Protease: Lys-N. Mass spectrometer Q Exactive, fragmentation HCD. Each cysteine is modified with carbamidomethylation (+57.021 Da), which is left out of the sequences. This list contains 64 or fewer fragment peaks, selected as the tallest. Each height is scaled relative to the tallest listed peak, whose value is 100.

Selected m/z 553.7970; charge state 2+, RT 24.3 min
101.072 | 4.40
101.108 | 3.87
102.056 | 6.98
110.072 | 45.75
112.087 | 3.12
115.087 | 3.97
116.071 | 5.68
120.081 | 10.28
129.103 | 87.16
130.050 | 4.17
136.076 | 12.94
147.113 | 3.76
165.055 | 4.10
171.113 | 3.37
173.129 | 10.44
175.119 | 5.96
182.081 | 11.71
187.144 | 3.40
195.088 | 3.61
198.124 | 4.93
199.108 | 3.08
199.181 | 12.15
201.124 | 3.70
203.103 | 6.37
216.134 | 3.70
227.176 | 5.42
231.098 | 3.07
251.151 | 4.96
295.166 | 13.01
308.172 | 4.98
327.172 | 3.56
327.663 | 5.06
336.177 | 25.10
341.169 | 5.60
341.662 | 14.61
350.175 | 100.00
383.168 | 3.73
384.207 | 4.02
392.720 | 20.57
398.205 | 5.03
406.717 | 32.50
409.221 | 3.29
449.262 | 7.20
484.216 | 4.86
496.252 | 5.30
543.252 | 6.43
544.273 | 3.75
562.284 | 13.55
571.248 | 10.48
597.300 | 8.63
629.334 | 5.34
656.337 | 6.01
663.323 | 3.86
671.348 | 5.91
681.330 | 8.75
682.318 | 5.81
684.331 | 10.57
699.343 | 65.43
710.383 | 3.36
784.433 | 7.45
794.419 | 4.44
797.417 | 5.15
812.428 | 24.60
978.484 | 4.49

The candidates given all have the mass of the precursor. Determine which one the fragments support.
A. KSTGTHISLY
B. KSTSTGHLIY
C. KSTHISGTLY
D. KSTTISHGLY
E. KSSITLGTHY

B - KSTSTGHLIY.

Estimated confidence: 99%
Fragment assignments:
  350.175 b7++
  699.343 b7
  110.072 imm. H
  406.717 b8++
  812.428 b8
  341.662 b7-NH3++
  562.284 b6
  295.166 y2
  136.076 imm. Y
  199.181 int(LI-CO)
  182.081 y1
  681.330 b7-H2O
  784.433 a8
  671.348 a7
  682.318 b7-NH3
  341.169 b7-H2O++
  227.176 int(LI)
  398.205 b8-NH3++
  308.172 int(GHL)
  251.151 int(HL)
  198.124 b2-H2O
  978.484 y9
  794.419 b8-H2O
  101.108 a1
  544.273 b6-H2O
  383.168 int(STGH)
  216.134 b2
  195.088 int(GH)
  409.221 int(TGHL)
  199.108 b2-NH3